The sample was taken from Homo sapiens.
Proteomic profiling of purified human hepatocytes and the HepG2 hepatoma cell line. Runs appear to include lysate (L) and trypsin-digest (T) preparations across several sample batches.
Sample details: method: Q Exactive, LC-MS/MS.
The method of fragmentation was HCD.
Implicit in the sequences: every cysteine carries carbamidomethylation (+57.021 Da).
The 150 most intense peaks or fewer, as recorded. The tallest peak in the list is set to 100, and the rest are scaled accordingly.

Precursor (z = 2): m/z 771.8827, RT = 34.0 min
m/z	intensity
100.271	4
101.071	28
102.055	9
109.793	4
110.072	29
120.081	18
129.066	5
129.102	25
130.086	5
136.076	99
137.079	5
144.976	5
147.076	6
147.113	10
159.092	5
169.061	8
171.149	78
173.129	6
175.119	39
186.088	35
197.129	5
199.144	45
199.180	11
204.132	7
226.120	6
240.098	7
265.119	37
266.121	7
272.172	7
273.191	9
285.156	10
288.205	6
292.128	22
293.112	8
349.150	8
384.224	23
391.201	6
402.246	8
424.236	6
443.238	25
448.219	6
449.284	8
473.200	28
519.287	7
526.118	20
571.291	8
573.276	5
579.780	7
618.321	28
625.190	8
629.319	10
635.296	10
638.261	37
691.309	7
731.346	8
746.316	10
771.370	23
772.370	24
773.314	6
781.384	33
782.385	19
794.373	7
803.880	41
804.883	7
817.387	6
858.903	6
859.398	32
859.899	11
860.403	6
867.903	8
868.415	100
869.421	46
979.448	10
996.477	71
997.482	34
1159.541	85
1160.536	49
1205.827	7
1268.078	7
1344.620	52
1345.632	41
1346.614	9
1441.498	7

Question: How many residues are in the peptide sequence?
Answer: Residues: 13.

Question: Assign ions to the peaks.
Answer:
* 175.119 = y1 +R
* 402.246 = y3 +QV
* 618.321 = y5 +SE
* 781.384 = y6 +Y
* 868.415 = y7 +S
* 996.477 = y8 +Q
* 1159.541 = y9 +Y
* 1344.620 = y11 +GQ
* 199.144 = b2 +VV
* 384.224 = b4 +GQ
* 979.448 = y8-NH3
* 635.296 = y10-H2O²⁺
* 171.149 = a2
* 186.088 = internal GQ
* 285.156 = internal VGQ
* 292.128 = internal QY
* 349.150 = internal GQY
* 448.219 = internal VGQY
* 101.071 = imm Q
* 102.055 = imm E
* 136.076 = imm Y
* 137.079 = imm Y M+1
* 782.385 = y6 M+1
* 869.421 = y7 M+1
* 997.482 = y8 M+1
* 1160.536 = y9 M+1
* 1345.632 = y11 M+1

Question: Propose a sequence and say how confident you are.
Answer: VVGQYQSYSEQVR, 99%